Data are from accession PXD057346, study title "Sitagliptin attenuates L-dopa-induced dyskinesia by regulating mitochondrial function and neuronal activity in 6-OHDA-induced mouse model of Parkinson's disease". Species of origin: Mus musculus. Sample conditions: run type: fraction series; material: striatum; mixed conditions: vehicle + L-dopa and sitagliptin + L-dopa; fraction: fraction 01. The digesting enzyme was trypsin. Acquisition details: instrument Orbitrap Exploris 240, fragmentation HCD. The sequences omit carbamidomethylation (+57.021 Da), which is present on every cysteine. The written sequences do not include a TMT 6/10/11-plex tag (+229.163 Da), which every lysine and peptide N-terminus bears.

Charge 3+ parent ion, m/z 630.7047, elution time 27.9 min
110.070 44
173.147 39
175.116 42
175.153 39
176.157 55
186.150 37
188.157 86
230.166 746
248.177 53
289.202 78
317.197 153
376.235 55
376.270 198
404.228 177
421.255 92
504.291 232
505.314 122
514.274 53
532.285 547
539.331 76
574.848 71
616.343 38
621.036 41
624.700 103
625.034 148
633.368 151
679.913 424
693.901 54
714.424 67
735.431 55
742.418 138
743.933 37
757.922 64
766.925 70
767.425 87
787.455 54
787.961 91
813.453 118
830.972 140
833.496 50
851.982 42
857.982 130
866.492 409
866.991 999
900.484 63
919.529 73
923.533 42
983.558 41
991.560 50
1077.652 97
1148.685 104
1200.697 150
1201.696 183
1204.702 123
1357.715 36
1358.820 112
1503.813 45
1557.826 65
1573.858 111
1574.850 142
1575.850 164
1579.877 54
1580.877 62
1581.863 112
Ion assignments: y1 (376.270) | y2 (505.314) | y3 (633.368) | y5 (1077.652) | y5^2+ (539.331) | y6 (1148.685) | y6^2+ (574.848) | y8 (1358.820) | y8^2+ (679.913) | y10^2+ (787.455) | b1 (317.197) | b2 (404.228) | b3 (532.285) | b5 (742.418) | b6 (813.453) | b7 (900.484) | b10^2+ (757.922) | y3-NH3 (616.343) | y9-NH3^2+ (735.431) | b3-H2O (514.274) | a1 (289.202) | a2 (376.235) | a3 (504.291) | a5 (714.424) | p-H2O^3+ (624.700) | p-NH3^3+ (625.034) | whole tag (230.166) | y10^2+ M+1 (787.961)
Best candidate: SSQPLASKQEK (prob. 99%)
Chemical formula: C74[13C]12H147N18[15N]3O25 | Error: -14.2 ppm | Neutral mass: 1889.092 Da | Residues whose order the peaks leave open: P4-L5